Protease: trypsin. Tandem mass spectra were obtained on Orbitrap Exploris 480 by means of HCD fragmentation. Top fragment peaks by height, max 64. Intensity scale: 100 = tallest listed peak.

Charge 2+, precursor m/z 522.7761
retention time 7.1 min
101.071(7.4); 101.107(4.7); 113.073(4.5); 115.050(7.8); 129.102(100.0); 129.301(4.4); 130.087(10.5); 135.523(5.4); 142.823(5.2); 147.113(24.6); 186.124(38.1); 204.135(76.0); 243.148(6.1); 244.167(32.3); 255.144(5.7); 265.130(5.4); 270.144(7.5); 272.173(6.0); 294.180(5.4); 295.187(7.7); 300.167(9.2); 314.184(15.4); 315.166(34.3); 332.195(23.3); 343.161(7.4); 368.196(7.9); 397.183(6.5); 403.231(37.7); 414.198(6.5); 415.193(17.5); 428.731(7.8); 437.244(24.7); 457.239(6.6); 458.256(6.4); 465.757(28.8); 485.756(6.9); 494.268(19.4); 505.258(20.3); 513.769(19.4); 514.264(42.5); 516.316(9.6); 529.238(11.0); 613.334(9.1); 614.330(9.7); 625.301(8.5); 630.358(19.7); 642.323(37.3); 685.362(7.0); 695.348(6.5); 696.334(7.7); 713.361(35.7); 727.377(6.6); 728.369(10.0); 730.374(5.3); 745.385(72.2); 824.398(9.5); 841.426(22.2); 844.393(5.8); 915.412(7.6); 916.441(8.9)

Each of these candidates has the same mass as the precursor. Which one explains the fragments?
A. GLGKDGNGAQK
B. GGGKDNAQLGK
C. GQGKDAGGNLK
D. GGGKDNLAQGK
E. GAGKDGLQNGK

Candidate D.

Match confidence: very strong
What each peak is:
147.11  y1
204.14  y2
332.20  y3
403.23  y4
516.32  y5
630.36  y6
745.39  y7
437.24  y8(2+)
465.76  y9(2+)
494.27  y10(2+)
115.05  b2
300.17  b4
415.19  b5
529.24  b6
642.32  b7
713.36  b8
841.43  b9
129.10  y1-18
130.09  y1-17
186.12  y2-18
314.18  y3-18
315.17  y3-17
613.33  y6-17
727.38  y7-18
728.37  y7-17
428.73  y8-17(2+)
457.24  y9-17(2+)
485.76  y10-17(2+)
397.18  b5-18
625.30  b7-17
695.35  b8-18
696.33  b8-17
824.40  b9-17
272.17  a4
614.33  a7
685.36  a8
513.77  prec-18(2+)
514.26  prec-17(2+)
243.15  int. GGK
343.16  int. DNL
414.20  int. DNLA
101.07  immonium Q
101.11  immonium K